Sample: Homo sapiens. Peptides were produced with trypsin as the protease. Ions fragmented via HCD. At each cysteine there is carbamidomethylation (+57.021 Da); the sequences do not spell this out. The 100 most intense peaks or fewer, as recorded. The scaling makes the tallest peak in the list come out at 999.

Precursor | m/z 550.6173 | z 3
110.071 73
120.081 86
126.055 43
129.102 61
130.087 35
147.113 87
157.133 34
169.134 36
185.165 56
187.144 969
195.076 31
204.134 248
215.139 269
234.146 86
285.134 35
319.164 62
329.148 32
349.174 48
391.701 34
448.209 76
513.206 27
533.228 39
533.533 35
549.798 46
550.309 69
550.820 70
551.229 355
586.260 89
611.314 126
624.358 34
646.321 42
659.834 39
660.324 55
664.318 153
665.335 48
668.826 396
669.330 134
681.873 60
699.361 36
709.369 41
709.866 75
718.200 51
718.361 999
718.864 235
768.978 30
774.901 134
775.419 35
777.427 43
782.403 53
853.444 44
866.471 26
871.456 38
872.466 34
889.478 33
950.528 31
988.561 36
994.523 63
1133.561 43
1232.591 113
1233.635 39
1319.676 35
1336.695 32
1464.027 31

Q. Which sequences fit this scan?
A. TLVDNIQRYVEDGK (confidence 99%)

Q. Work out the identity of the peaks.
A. {"129.102": "y1-H2O+", "130.087": "y1-NH3+", "147.113": "y1+", "187.144": "a2+", "204.134": "y2+", "215.139": "b2+", "319.164": "y3+", "329.148": "int(VDN)", "611.314": "y10++", "668.826": "y11++", "669.330": "y11++ iso1", "718.361": "y12++", "718.864": "y12++ iso1", "774.901": "y13++"}

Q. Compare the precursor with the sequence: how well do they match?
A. theoretical_mz=550.6213; error=-7.3 ppm.

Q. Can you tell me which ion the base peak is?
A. Identity of m/z 718.361: y12++ - the last 12 residues (VDNIQRYVEDGK), charge 2+.

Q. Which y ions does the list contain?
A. y1, y2, y3, y10, y11, y12 and y13.

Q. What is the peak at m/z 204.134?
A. Peak at m/z 204.134, assigned y2+: the last 2 residues (GK), charge 1+.